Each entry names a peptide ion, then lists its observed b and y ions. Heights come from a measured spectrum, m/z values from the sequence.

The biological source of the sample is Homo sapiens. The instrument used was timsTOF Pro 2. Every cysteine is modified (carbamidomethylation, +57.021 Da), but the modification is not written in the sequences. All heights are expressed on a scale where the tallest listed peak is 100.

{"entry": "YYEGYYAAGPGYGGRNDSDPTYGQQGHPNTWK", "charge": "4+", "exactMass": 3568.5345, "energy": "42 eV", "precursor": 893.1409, "mz": [327.13, 391.70, 434.24, 456.18, 513.20, 548.28, 645.34, 676.26, 708.84, 757.36, 782.39, 813.35, 839.32, 839.42, 910.36, 967.47, 972.93, 981.40, 1038.42, 1077.45, 1079.49, 1095.53, 1152.55, 1189.53, 1266.57, 1295.08, 1302.04, 1315.62, 1330.60, 1366.07, 1366.12, 1447.65, 1513.72], "intensity": [76, 79, 33, 54, 78, 20, 100, 64, 55, 39, 70, 52, 81, 79, 35, 16, 61, 80, 70, 47, 62, 60, 42, 15, 8, 47, 53, 33, 54, 66, 71, 95, 33], "annotation": ["b2+", "y6++", "y3+", "b3+", "b4+", "y4+", "y5+", "b5+", "y12++", "y13++", "y6+", "b15++", "b6+", "y7+", "b7+", "y8+", "y17++", "b8+", "b9+", "b20++", "y19++", "y9+", "y10+", "y21++", "y23++", "y24++", "b24++", "y11+", "y25++", "b25++", "y26++", "y27++", "y13+"]}

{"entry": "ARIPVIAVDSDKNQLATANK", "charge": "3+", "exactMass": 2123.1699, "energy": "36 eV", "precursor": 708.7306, "mz": [341.23, 433.24, 494.28, 504.28, 537.35, 595.31, 617.36, 650.43, 652.83, 690.39, 721.47, 745.42, 754.41, 810.96, 820.54, 846.48, 859.46, 892.48, 932.52, 989.54, 1022.60, 1137.63, 1265.72, 1304.64], "intensity": [78, 100, 40, 59, 52, 65, 24, 47, 48, 64, 53, 33, 31, 34, 36, 50, 34, 70, 66, 66, 27, 24, 51, 34], "annotation": ["b3+", "y4+", "y9++", "y5+", "b5+", "y11++", "y6+", "b6+", "y12++", "b13++", "b7+", "y7+", "b14++", "b15++", "b8+", "b16++", "y8+", "y17++", "b18++", "b19++", "b10+", "b11+", "b12+", "y12+"]}

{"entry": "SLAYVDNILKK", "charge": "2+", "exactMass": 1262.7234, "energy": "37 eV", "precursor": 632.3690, "mz": [201.12, 272.16, 388.29, 501.38, 534.29, 615.42, 649.32, 730.45, 829.51, 992.58, 1063.61], "intensity": [37, 64, 11, 52, 34, 70, 25, 100, 42, 34, 51], "annotation": ["b2+", "b3+", "y3+", "y4+", "b5+", "y5+", "b6+", "y6+", "y7+", "y8+", "y9+"]}

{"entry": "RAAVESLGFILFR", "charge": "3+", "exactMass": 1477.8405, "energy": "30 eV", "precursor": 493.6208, "mz": [398.25, 435.27, 527.29, 548.36, 614.33, 695.42, 727.41, 752.45, 784.43, 931.50, 952.56, 1044.58], "intensity": [66, 95, 60, 95, 21, 48, 49, 100, 60, 77, 28, 71], "annotation": ["b4+", "y3+", "b5+", "y4+", "b6+", "y5+", "b7+", "y6+", "b8+", "b9+", "y8+", "b10+"]}

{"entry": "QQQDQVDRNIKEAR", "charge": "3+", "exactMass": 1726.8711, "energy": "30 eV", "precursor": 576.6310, "mz": [246.16, 375.20, 443.76, 501.28, 503.29, 550.81, 614.84, 616.38, 672.35, 736.38, 741.87, 842.36], "intensity": [70, 54, 58, 70, 37, 68, 59, 66, 100, 55, 46, 46], "annotation": ["y2+", "y3+", "y7++", "y8++", "y4+", "y9++", "y10++", "y5+", "y11++", "y12++", "b12++", "b7+"]}

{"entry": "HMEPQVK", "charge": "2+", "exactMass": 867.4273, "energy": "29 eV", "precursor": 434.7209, "mz": [269.11, 398.15, 471.29, 600.34, 623.26, 722.33, 731.38], "intensity": [87, 57, 55, 45, 65, 100, 98], "annotation": ["b2+", "b3+", "y4+", "y5+", "b5+", "b6+", "y6+"]}

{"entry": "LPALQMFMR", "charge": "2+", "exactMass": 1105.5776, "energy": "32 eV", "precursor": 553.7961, "mz": [282.18, 306.16, 395.27, 453.23, 523.32, 584.27, 712.33, 825.41, 896.45, 932.47, 993.50], "intensity": [14, 35, 45, 51, 24, 83, 100, 39, 61, 25, 6], "annotation": ["b3+", "y2+", "b4+", "y3+", "b5+", "y4+", "y5+", "y6+", "y7+", "b8+", "y8+"]}

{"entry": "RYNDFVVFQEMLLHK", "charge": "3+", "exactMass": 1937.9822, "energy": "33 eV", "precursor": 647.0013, "mz": [284.17, 510.34, 523.28, 549.24, 641.38, 649.81, 696.31, 770.42, 795.38, 810.42, 894.45, 898.48, 1041.52, 1045.55, 1144.62], "intensity": [42, 55, 100, 84, 36, 62, 55, 74, 89, 76, 49, 29, 55, 75, 46], "annotation": ["y2+", "y4+", "y8++", "b4+", "y5+", "b10++", "b5+", "y6+", "b6+", "y13++", "b7+", "y7+", "b8+", "y8+", "y9+"]}

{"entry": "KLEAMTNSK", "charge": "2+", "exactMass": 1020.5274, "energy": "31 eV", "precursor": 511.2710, "mz": [234.14, 242.19, 348.19, 442.27, 449.24, 573.31, 580.28, 651.31, 674.35, 780.36, 788.40, 875.43, 893.44], "intensity": [29, 60, 46, 9, 34, 22, 27, 53, 30, 100, 32, 12, 60], "annotation": ["y2+", "b2+", "y3+", "b4+", "y4+", "b5+", "y5+", "y6+", "b6+", "y7+", "b7+", "b8+", "y8+"]}

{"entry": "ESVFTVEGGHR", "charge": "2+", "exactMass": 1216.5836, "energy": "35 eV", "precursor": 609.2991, "mz": [217.08, 312.18, 316.15, 369.20, 426.22, 463.22, 555.26, 564.27, 654.33, 755.38, 792.38, 902.45, 1001.52, 1043.48, 1088.55], "intensity": [35, 39, 24, 23, 22, 25, 25, 19, 81, 100, 13, 89, 16, 15, 21], "annotation": ["b2+", "y2+", "b3+", "y3+", "y4+", "b4+", "y5+", "b5+", "y6+", "y7+", "b7+", "y8+", "y9+", "b10+", "y10+"]}

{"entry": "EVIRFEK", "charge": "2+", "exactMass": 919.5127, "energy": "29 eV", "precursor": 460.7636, "mz": [423.22, 498.30, 579.32, 645.37, 692.41, 774.41, 791.48], "intensity": [48, 69, 48, 38, 100, 84, 41], "annotation": ["y3+", "b4+", "y4+", "b5+", "y5+", "b6+", "y6+"]}